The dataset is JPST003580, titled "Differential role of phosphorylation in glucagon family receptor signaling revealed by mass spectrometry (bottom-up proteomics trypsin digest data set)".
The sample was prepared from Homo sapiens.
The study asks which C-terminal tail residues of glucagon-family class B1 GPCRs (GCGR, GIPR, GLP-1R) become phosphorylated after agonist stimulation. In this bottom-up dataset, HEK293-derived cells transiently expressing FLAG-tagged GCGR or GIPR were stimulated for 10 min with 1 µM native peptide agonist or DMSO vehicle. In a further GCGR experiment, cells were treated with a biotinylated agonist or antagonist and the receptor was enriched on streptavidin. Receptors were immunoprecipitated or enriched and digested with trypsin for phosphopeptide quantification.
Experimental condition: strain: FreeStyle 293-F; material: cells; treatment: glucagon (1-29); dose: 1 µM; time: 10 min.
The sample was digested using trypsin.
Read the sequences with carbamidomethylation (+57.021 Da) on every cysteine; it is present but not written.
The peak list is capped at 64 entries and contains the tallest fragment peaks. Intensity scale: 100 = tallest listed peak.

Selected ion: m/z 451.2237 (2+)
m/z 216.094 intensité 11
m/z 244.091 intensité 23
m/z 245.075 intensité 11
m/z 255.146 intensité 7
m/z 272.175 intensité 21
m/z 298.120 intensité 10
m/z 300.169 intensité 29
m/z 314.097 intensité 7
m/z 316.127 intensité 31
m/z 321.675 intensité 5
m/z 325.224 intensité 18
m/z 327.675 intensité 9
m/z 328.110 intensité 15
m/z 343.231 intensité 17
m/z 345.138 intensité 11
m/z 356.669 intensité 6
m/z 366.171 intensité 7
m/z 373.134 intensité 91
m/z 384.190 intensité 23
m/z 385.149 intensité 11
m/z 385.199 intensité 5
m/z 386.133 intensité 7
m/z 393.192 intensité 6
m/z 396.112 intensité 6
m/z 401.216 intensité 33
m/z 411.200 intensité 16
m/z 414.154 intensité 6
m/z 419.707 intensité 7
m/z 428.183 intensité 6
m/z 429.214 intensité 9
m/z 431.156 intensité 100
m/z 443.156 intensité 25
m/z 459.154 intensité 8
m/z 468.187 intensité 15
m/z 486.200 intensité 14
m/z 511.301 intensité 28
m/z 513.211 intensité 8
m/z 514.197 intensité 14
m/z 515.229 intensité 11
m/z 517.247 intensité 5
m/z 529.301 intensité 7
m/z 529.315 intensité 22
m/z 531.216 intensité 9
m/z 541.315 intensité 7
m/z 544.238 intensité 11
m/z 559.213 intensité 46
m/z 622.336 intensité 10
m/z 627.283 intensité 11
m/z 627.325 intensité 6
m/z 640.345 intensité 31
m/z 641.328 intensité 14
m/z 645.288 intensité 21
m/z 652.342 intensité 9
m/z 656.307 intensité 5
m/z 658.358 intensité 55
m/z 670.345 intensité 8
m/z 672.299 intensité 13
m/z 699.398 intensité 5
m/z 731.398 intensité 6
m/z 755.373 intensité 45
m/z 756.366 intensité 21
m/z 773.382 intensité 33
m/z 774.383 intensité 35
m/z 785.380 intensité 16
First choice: ENEKPER (55%); else DQEEKPR (20%)
Observed mass: 900.433 Da
Marked peaks for the first candidate: 401.216 y3, 529.315 y4, 658.358 y5, 244.091 b2, 373.134 b3, 384.190 y3-17, 511.301 y4-18, 640.345 y5-18, 641.328 y5-17, 755.373 y6-17, 216.094 a2, 345.138 a3